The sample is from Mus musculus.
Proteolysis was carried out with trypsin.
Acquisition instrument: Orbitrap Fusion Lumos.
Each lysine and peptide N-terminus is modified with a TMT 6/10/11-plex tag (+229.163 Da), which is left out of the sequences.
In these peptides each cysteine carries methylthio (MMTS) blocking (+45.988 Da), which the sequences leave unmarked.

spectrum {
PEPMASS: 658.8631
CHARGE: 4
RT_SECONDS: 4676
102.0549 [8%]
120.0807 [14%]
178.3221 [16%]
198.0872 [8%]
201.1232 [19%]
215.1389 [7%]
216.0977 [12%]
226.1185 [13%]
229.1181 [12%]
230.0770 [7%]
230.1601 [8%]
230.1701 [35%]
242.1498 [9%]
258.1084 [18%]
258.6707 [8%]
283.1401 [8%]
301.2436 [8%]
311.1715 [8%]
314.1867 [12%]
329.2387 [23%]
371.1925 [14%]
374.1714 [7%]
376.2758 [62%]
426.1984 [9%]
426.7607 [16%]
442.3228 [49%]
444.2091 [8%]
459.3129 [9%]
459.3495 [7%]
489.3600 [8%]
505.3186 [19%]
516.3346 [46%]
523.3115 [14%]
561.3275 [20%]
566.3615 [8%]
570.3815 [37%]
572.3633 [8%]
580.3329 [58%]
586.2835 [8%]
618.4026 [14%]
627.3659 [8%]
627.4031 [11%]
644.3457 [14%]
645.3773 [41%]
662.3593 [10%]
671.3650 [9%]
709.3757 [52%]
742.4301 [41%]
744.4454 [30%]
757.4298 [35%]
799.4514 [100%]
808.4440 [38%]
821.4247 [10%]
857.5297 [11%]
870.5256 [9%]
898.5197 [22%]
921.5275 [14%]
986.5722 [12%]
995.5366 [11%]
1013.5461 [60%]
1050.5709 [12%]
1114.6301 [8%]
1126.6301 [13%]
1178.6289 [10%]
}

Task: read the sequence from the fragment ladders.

For precursor m/z 658.8631 and charge 4+: neutral mass 2631.423 Da.

The y ions, taken from the C-terminus, build up from water plus a proton (19.018):
y1 376.2758: +357.2580 = K(+229.16)
y2 523.3115: +147.0357 = M(+15.99)
y3 580.3329: +57.0214 = G
y4 709.3757: +129.0428 = E
y5 808.4440: +99.0683 = V
y6 921.5275: +113.0835 = L/I
y7 1050.5709: +129.0434 = E
y8 1178.6289: +128.0580 = Q
What is left from the last y ion to MH+: 1453.80 = a gap, left open

b series, read from the N-terminus, starting from a proton (1.007):
b1 329.2387: +328.2314 = V with the terminal +229.16
b2 442.3228: +113.0841 = L/I
b3 570.3815: +128.0587 = Q
b4 627.4031: +57.0216 = G
b5 742.4301: +115.0270 = D
b6 799.4514: +57.0213 = G
b7 898.5197: +99.0683 = V
b8 1013.5461: +115.0264 = D
b9 1126.6301: +113.0840 = L/I

Across the two ladders, b 1126.6301 to the complement of y 1178.6289: 328.18 = a gap, left open

Putting the steps together: VLQGDGVDL[gap 328.18]QELVEGM[+15.9949]K. This is not a full sequence. Mass does not tell L from I, so L stands for either.

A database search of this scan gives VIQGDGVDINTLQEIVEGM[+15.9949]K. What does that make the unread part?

The gap of 328.18 is NTL, calculated 328.175.
Total: 2631.420 Da calculated, 2631.423 Da from the precursor.

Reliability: 0.99
Peak labels: 376.2758 y1 | 523.3115 y2 | 580.3329 y3 | 709.3757 y4 | 808.4440 y5 | 921.5275 y6 | 1050.5709 y7 | 1178.6289 y8 | 329.2387 b1 | 442.3228 b2 | 570.3815 b3 | 627.4031 b4 | 742.4301 b5 | 799.4514 b6 | 898.5197 b7 | 1013.5461 b8 | 1126.6301 b9 | 459.3129 y2-CH4SO | 516.3346 y3-CH4SO | 645.3773 y4-CH4SO | 744.4454 y5-CH4SO | 857.5297 y6-CH4SO | 986.5722 y7-CH4SO | 1114.6301 y8-CH4SO | 995.5366 b8-H2O | 301.2436 a1 | 870.5256 a7 | 198.0872 int NT-H2O | 201.1232 int DI-CO | 215.1389 int TL | 216.0977 int NT | 229.1181 int DI | 230.0770 int GDG | 242.1498 int IQ | 258.1084 int QE | 371.1925 int LQE | 444.2091 int DINT | 102.0549 Imm-E | 230.1701 tag ion